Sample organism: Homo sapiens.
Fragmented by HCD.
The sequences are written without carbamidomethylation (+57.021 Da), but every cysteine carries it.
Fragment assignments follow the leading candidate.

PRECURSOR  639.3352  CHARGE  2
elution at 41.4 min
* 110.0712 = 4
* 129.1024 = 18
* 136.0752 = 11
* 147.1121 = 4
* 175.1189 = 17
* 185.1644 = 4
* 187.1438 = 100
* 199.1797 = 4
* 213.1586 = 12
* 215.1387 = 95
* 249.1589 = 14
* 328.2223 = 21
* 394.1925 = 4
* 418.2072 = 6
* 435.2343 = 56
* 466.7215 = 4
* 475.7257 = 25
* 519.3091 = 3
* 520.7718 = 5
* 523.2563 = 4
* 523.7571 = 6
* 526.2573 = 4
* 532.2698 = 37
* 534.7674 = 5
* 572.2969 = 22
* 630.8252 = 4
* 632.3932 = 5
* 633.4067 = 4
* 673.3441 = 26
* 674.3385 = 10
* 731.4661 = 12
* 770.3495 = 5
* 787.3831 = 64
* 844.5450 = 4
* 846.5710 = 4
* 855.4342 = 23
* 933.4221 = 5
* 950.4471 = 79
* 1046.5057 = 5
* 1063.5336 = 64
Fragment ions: 187.1438 -> a2; 215.1387 -> b2; 950.4471 -> y7; 1063.5336 -> y8; 787.3831 -> y6; 435.2343 -> y3; 532.2698 -> y8++; 673.3441 -> y5; 475.7257 -> y7++; 572.2969 -> y4; 328.2223 -> b3; 175.1189 -> y1; 136.0752 -> immonium Y; 418.2072 -> y3-NH3; 523.7571 -> y8-NH3++; 933.4221 -> y7-NH3; 1046.5057 -> y8-NH3; 770.3495 -> y6-NH3; 110.0712 -> immonium H; 630.8252 -> p-NH3++; 466.7215 -> y7-H2O++; 394.1925 -> y6++
Best candidate: TLLYNTHPYR
Certainty: 99%
Mods: none; Calculated mass: 1276.6564 Da; Intensity explained: 83%; Protein: GPI-anchor transamidase component PIGT (PIGT, Q969N2); Position in protein: 370-379; Precursor neutral mass: 1276.656 Da; Order not fixed by the main ion series: T1-L2, P8-Y9